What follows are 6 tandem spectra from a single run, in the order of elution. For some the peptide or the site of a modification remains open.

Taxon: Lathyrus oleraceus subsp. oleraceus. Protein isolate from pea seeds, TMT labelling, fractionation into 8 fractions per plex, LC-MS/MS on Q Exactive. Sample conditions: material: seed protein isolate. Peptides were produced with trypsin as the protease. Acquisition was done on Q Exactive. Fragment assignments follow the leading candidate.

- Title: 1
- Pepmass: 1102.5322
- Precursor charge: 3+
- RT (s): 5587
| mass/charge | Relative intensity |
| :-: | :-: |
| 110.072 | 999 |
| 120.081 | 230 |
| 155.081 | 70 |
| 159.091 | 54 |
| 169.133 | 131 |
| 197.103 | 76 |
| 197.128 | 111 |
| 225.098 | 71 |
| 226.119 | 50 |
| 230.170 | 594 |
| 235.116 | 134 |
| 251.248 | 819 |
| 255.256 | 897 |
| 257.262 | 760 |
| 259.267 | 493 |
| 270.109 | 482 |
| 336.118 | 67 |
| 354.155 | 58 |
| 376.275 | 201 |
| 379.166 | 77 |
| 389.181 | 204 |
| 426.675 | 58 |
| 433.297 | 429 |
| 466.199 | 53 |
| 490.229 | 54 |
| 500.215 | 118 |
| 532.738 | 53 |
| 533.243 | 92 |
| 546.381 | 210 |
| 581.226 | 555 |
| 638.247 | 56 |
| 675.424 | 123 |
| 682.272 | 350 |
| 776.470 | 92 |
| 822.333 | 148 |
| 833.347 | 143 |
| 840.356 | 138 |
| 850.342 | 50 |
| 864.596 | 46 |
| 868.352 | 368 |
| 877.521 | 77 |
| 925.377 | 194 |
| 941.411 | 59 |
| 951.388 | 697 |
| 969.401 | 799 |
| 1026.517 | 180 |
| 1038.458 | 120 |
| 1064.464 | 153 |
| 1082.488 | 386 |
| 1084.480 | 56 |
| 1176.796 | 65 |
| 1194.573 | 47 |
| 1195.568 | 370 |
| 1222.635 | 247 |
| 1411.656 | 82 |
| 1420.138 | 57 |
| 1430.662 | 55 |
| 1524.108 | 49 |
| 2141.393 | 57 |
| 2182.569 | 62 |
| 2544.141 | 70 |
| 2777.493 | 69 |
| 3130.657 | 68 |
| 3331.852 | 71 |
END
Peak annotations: y(1) (376.275); y(2) (433.297); y(3) (546.381); y(4) (675.424); y(5) (776.470); y(6) (877.521); y(7) (1026.517); y(9) (1222.635); b(1) (379.166); b(2) (466.199); b(3) (581.226); b(4) (682.272); b(5) (868.352); b(6) (969.401); b(7) (1082.488); b(8) (1195.568); b(5)-H2O (850.342); b(6)-H2O (951.388); b(7)-H2O (1064.464); b(10)-H2O (1411.656); a(5) (840.356); a(6) (941.411); internal-PG (155.081); internal-PV-CO (169.133); internal-SH-CO (197.103); internal-PV (197.128); internal-SH (225.098); internal-PGD (270.109); internal-TWT (389.181); imm. H (110.072); imm. F (120.081); imm. W (159.091); cleaved tag (230.170)
Peptide call: [+229.1629]-C[+45.9877]SDTWTILFSHPGDFTPVC[+45.9877]TTELGK[+229.1629]
Reliability: 90%
Protein's organism: Pisum sativum

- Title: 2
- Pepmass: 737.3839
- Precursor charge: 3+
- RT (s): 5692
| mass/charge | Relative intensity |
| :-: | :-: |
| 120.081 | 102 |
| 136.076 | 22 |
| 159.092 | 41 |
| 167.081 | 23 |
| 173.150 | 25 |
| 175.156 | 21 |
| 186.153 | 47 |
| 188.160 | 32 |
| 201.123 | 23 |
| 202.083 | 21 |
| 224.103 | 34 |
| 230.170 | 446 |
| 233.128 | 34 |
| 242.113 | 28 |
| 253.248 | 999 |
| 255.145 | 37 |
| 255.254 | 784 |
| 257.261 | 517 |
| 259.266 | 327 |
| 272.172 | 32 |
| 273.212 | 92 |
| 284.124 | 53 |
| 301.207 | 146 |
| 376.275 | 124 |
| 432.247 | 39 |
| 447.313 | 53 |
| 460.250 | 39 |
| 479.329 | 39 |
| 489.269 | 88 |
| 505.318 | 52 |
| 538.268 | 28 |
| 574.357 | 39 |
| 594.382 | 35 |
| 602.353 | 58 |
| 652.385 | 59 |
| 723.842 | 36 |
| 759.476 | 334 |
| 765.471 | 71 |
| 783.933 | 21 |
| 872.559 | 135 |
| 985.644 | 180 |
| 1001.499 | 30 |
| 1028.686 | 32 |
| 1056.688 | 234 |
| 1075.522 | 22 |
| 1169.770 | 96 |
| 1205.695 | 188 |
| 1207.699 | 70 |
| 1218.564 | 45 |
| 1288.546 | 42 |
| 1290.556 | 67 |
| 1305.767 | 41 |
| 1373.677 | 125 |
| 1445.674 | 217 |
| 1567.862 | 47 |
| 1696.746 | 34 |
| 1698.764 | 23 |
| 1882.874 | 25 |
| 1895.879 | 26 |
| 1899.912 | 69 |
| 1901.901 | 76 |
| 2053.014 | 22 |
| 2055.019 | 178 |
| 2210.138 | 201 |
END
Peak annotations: y(1) (376.275); y(2) (505.318); y(3) (652.385); y(4) (765.471); b(1) (301.207); b(2) (432.247); b(3) (489.269); b(4) (602.353); b(11) (1445.674); a(1) (273.212); a(4) (574.357); parent (2210.138); imm. F (120.081); cleaved tag (230.170)
Peptide call: [+229.1629]-AMGIMNSFINDIFEK[+229.1629] with a sodium ion in place of a proton (+21.982 Da); the site is not settled
Reliability: 40%

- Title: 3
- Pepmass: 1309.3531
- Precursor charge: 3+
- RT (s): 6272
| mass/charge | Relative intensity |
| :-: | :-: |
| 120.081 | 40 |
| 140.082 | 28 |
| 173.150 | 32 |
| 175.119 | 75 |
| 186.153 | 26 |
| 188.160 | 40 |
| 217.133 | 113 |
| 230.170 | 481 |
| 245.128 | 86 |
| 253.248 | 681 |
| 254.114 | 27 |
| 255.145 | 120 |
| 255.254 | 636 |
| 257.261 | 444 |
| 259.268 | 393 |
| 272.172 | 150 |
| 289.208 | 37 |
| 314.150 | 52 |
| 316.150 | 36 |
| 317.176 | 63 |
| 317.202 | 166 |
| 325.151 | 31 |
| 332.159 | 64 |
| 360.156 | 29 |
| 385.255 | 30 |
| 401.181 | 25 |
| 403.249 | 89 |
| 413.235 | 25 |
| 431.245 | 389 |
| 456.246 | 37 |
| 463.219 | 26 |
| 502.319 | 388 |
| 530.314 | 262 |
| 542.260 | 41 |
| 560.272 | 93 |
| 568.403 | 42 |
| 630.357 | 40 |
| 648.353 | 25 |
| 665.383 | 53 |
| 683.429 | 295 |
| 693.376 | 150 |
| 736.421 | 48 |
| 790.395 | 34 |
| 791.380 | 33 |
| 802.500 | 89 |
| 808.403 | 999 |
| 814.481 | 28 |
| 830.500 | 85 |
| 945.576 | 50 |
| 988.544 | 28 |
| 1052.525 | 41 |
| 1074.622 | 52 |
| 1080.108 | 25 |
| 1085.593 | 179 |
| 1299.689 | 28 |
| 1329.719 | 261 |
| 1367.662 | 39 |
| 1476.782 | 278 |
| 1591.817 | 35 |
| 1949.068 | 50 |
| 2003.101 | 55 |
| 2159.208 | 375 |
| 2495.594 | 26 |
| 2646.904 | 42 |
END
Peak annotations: y(1) (175.119); y(2) (272.172); y(3) (385.255); y(6) (630.357); y(8) (814.481); y(10) (988.544); y(11) (1085.593); y(13) (1329.719); y(14) (1476.782); y(15) (1591.817); y(16) (1949.068); y(18) (2159.208); y(18)++ (1080.108); b(1) (317.202); b(2) (431.245); b(3) (530.314); b(4) (693.376); b(5) (808.403); b(7) (1052.525); b(10) (1367.662); y(2)-NH3 (255.145); b(2)-H2O (413.235); b(5)-H2O (790.395); b(5)-NH3 (791.380); a(1) (289.208); a(2) (403.249); a(3) (502.319); a(4) (665.383); internal-PF-CO (217.133); internal-PF (245.128); internal-PFS-H2O (314.150); internal-SLD (316.150); internal-PFS (332.159); internal-DPF (360.156); internal-DVW (401.181); internal-PSSAL (456.246); internal-FSLD (463.219); internal-PFSLD (560.272); internal-PLK[+229.1629] (568.403); internal-DPLK[+229.1629] (683.429); internal-PLK[+229.1629]DF (830.500); imm. F (120.081); cleaved tag (230.170)
Peptide call: [+229.1629]-SNVYDPFSLDVWDPLK[+229.1629]DFPFPSSALSASLPR
Reliability: 75%

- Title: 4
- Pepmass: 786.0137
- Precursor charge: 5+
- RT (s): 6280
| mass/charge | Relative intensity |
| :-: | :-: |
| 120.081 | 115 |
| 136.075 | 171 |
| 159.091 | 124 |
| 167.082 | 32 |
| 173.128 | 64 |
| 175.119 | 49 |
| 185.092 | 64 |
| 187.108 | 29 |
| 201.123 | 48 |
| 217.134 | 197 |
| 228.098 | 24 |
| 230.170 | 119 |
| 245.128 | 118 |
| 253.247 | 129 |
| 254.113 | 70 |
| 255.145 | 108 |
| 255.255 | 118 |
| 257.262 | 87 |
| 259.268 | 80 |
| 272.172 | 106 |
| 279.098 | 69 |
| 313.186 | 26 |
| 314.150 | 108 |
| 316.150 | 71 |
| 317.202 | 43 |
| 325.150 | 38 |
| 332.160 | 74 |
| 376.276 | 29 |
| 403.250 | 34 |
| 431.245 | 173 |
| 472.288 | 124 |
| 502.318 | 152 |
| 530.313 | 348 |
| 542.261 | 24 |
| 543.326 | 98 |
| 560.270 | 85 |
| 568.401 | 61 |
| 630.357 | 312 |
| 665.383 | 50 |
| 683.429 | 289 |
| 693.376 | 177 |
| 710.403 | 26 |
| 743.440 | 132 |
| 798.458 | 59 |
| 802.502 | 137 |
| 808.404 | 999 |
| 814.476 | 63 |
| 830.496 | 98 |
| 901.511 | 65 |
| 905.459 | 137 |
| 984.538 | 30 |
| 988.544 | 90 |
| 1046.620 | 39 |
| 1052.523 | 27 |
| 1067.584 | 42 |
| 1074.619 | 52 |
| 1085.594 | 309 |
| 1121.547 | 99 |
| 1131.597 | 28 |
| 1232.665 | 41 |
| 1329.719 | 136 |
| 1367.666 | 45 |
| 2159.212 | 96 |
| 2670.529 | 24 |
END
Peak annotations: y(1) (175.119); y(2) (272.172); y(4) (472.288); y(5) (543.326); y(6) (630.357); y(7) (743.440); y(8) (814.476); y(9) (901.511); y(10) (988.544); y(11) (1085.594); y(12) (1232.665); y(13) (1329.719); y(18) (2159.212); b(1) (317.202); b(2) (431.245); b(3) (530.313); b(4) (693.376); b(5) (808.404); b(6) (905.459); b(7) (1052.523); b(10) (1367.666); y(2)-NH3 (255.145); y(11)-H2O (1067.584); b(8)-H2O (1121.547); a(2) (403.250); a(3) (502.318); a(4) (665.383); internal-PS-H2O (167.082); internal-SL-CO (173.128); internal-PS (185.092); internal-SL (201.123); internal-PF-CO (217.134); internal-PF (245.128); internal-YD (279.098); internal-PFS-H2O (314.150); internal-SLD (316.150); internal-PFS (332.160); internal-PFSLD (560.270); internal-PLK[+229.1629] (568.401); internal-DPLK[+229.1629] (683.429); internal-PLK[+229.1629]DF (830.496); imm. F (120.081); imm. Y (136.075); imm. W (159.091); cleaved tag (230.170)
Peptide call: [+229.1629]-SNVYDPFSLDVWDPLK[+229.1629]DFPFPSSALSASLPR
Reliability: 75%

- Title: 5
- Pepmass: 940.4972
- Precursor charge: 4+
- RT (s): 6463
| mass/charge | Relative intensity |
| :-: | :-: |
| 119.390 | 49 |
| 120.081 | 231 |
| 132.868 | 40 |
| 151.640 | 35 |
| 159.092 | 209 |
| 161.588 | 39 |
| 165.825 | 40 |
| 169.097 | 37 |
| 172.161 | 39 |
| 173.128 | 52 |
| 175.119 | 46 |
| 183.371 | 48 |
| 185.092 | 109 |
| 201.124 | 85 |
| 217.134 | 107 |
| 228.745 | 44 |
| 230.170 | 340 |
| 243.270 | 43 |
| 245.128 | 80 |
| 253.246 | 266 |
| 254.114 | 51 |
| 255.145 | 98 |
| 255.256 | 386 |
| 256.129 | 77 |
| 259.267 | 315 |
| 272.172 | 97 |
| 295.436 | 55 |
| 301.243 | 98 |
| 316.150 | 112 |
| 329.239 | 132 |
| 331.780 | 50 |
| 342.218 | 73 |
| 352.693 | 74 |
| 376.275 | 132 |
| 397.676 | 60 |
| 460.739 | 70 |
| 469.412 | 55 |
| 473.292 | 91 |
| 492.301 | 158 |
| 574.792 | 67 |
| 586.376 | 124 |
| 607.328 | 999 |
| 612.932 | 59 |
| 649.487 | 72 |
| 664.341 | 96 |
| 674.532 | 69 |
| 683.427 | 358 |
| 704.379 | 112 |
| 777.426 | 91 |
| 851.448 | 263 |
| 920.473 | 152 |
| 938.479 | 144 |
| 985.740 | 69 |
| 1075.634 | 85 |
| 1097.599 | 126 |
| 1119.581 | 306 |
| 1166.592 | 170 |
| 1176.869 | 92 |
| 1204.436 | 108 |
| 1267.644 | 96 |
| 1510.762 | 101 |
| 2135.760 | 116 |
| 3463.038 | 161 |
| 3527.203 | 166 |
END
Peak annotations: y(1) (175.119); y(2) (272.172); y(6) (664.341); y(7) (777.426); y(11) (1119.581); y(14) (1510.762); b(1) (329.239); b(2) (492.301); b(3) (607.328); b(4) (704.379); b(5) (851.448); b(6) (938.479); b(8) (1166.592); y(2)-NH3 (255.145); y(4)-NH3++ (245.128); b(6)-H2O (920.473); a(1) (301.243); internal-SL-CO (173.128); internal-PS (185.092); internal-SL (201.124); internal-SLD (316.150); internal-K[+229.1629]D (473.292); internal-LK[+229.1629]D (586.376); internal-DPLK[+229.1629] (683.427); imm. F (120.081); imm. W (159.092); cleaved tag (230.170)
Peptide call: [+229.1629]-VYDPFSLDVWDPLK[+229.1629]DFPFPSSALSASFPR
Reliability: 90%
Monoisotopic mass: 3757.9438 Da
Explained intensity: 58%
Bond coverage: 13 of 28
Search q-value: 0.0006
Protein's organism: Pisum sativum

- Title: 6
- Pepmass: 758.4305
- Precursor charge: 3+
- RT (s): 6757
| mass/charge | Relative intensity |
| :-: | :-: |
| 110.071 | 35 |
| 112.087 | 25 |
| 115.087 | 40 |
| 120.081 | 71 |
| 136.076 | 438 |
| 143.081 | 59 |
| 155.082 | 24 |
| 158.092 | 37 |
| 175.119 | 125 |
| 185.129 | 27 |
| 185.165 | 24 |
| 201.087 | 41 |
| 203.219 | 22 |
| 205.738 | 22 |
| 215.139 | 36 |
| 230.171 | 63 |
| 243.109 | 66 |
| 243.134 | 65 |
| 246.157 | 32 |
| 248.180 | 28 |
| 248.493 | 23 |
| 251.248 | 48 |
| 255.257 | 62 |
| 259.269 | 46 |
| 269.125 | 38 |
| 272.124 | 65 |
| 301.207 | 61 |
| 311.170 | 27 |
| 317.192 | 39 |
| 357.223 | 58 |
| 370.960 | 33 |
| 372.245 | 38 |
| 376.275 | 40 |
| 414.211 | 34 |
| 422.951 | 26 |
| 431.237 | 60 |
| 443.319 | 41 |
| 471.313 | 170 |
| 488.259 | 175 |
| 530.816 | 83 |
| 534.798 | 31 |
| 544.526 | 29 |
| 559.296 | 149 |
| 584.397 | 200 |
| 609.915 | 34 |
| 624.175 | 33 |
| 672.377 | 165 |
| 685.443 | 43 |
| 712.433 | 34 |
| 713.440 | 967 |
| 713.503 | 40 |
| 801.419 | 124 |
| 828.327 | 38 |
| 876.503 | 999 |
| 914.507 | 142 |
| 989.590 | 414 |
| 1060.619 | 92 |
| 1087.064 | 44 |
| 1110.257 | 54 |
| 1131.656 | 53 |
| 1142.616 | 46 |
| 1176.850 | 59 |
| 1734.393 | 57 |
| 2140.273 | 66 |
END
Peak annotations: y(1) (175.119); y(2) (246.157); y(3) (317.192); y(4) (431.237); y(5) (488.259); y(6) (559.296); y(7) (672.377); y(8) (801.419); y(9) (914.507); y(11) (1142.616); b(1) (301.207); b(2) (372.245); b(3) (471.313); b(4) (584.397); b(5) (713.440); b(6) (876.503); b(7) (989.590); b(8) (1060.619); b(9) (1131.656); y(1)-NH3 (158.092); y(4)-NH3 (414.211); a(3) (443.319); a(5) (685.443); internal-AA-CO (115.087); internal-AA (143.081); internal-LA (185.129); internal-AE (201.087); internal-LE-CO (215.139); internal-AGN (243.109); internal-LE (243.134); internal-AAE (272.124); imm. R-NH3 (112.087); imm. Y (136.076); cleaved tag (230.171)
Peptide call: [+229.1629]-AAVLEYLAAEVLELAGNAAR
Reliability: 99%
Monoisotopic mass: 2272.2630 Da
Explained intensity: 81%
Bond coverage: 18 of 19
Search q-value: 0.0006